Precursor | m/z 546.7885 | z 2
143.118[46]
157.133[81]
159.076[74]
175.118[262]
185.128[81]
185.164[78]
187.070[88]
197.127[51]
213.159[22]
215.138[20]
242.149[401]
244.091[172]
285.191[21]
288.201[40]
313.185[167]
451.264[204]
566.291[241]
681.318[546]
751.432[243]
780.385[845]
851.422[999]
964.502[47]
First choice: GAIAVDDYLR
Assignment confidence: firm, 99%
Mods: none
Error: +1.2 ppm
Bonds covered: 8 of 9
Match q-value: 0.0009
Measured neutral mass: 1091.562 Da
Ion assignments:
851.422 → y7
780.385 → y6
681.318 → y5
242.149 → b3
175.118 → y1
566.291 → y4
451.264 → y3
313.185 → b4
157.133 → int(AI-CO)
185.128 → int(AI)
964.502 → y8
288.201 → y2
285.191 → a4

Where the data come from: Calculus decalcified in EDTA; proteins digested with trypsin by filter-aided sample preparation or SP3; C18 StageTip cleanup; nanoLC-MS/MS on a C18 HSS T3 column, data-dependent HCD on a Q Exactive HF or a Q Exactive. Experimental condition: organism: Homo sapiens; material: dental calculus (ancient). The proteins had been digested by trypsin. Instrument: Q Exactive HF.